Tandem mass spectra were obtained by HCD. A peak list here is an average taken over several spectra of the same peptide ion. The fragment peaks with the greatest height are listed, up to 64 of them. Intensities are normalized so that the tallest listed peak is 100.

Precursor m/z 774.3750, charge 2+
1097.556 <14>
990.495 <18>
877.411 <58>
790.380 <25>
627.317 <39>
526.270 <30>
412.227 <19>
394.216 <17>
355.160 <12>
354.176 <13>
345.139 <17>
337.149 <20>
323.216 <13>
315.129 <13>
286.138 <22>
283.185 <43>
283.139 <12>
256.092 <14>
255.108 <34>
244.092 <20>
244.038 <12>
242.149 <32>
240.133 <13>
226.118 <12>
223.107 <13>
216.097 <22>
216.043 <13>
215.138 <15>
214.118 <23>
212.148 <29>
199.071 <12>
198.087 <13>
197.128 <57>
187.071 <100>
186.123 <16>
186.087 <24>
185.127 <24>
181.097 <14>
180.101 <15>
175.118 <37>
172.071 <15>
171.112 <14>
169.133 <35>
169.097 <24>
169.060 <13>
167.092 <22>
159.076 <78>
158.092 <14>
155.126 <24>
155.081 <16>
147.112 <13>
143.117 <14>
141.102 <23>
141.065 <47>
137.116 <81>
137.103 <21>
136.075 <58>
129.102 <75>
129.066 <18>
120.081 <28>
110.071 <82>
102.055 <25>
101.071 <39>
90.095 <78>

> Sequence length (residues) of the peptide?
15 residues long.

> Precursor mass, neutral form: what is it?
1546.735 Da = 2 × (m/z − 1.00728).

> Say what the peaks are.
E immonium (102.055); Y immonium (136.075); y1-H2O (137.116); y1 (155.126); a2 (159.076); b2-H2O (169.060); b2 (187.071); y2 (212.148); y3 (283.185); b3 (286.138); int NEA (315.129); int TNE (345.139); y4-H2O (394.216); y4 (412.227); y5 (526.270); y6 (627.317); y7 (790.380); y8 (877.411); y9 (990.495)

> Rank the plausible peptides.
DAVNGTISYTNEAGK(+8)
Certainty: very high, 99%
Could also be: none

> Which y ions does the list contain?
y1, y2, y3, y4, y5, y6, y7, y8 and y9.